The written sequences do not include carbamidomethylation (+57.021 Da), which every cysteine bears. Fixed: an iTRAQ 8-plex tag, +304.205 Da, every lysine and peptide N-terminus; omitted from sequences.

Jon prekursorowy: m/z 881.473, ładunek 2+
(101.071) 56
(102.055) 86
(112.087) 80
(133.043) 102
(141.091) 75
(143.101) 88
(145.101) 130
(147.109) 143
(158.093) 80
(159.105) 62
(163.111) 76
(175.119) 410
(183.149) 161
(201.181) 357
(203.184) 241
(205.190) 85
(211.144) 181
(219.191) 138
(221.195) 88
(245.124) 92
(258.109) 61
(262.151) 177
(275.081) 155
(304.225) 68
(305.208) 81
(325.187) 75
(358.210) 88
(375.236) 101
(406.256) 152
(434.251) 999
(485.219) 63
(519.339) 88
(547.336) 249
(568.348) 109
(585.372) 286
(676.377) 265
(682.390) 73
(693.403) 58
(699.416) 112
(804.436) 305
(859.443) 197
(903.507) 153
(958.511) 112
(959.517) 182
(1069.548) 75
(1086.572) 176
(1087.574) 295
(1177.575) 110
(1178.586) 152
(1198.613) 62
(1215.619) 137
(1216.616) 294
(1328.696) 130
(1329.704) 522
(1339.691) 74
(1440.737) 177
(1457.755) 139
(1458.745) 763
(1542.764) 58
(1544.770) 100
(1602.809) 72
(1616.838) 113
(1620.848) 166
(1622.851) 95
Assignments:
- 434.251: b1
- 175.119: y1
- 804.436: b4
- 585.372: y5
- 676.377: b3
- 547.336: b2
- 859.443: y7
- 211.144: internal-PI
- 262.151: y2
- 1086.572: y9
- 183.149: internal-PI-CO
- 275.081: internal-CN
- 903.507: b5
- 1178.586: b7+i
- 406.256: a1
- 1215.619: y10
- 1328.696: y11
- 958.511: y8
- 699.416: y6
- 1177.575: b7
- 568.348: y5-NH3
- 133.043: imm(C(cam))
- 375.236: y3
- 245.124: y2-NH3
- 519.339: a2
- 358.210: y3-NH3
- 102.055: imm(E)
- 158.093: y1-NH3
- 112.087: imm(R-NH3)
- 1069.548: y9-NH3
- 325.187: internal-NPI
- 682.390: y6-NH3
- 485.219: internal-CNPI
- 258.109: internal-EQ
- 101.071: imm(Q)
What it could be:
#1 ELEQVCNPIISR: firm, 99%
Mods: only the fixed ones
Molecular formula: C68[13C]7H128N21[15N]O24S
Calculated monoisotopic mass: 1760.9398 Da
Explained intensity: 55%
Neutral mass: 1760.931 Da
Residues whose order the peaks leave open: P8-I9

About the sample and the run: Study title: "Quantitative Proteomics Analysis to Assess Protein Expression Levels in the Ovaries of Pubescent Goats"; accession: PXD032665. The biological source of the sample is Capra hircus. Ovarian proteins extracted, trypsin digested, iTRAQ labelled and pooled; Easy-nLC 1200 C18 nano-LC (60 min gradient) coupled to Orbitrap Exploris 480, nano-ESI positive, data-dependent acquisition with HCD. Recorded for this sample: strain: Anhui white goat; material: ovary; itraq mix: prepubertal and pubertal ovaries. Proteolytic enzyme: trypsin.